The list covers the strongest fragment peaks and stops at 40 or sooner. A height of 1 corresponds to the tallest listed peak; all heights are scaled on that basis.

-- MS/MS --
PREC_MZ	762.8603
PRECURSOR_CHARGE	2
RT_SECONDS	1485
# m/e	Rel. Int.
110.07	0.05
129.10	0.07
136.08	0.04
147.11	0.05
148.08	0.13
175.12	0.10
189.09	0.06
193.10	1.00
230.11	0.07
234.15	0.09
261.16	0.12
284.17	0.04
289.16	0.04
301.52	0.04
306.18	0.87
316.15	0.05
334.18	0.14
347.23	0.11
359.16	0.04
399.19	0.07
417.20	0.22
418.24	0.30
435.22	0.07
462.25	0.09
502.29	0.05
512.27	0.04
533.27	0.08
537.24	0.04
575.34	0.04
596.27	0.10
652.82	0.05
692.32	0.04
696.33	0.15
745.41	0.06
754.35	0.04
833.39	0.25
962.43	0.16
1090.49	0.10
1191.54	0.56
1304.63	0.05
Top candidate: [+57.0215]-YITQEHYDAATR 80%
Ions assigned: 175.12 (y_1 +R); 418.24 (y_4 +AAT); 533.27 (y_5 +D); 696.33 (y_6 +Y); 833.39 (y_7 +H); 417.20 (y_7^2); 962.43 (y_8 +E); 1090.49 (y_9 +Q); 1191.54 (y_10 +T); 596.27 (y_10^2); 1304.63 (y_11 +I); 652.82 (y_11^2); 334.18 (b_2 +[+57.0215]-YI); 435.22 (b_3 +T); 692.32 (b_5 +QE); 537.24 (y_9-NH3^2); 193.10 (a_1); 306.18 (a_2); 754.35 (precursor-NH3^2); 230.11 (internal TQ); 359.16 (internal TQE); 110.07 (immonium H); 136.08 (immonium Y)

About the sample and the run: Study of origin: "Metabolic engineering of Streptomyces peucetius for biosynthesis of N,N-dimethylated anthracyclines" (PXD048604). Organism: Streptomyces peucetius subsp. caesius. The proteins underwent trypsin digestion. Mass spectrometer Q Exactive HF, fragmentation HCD.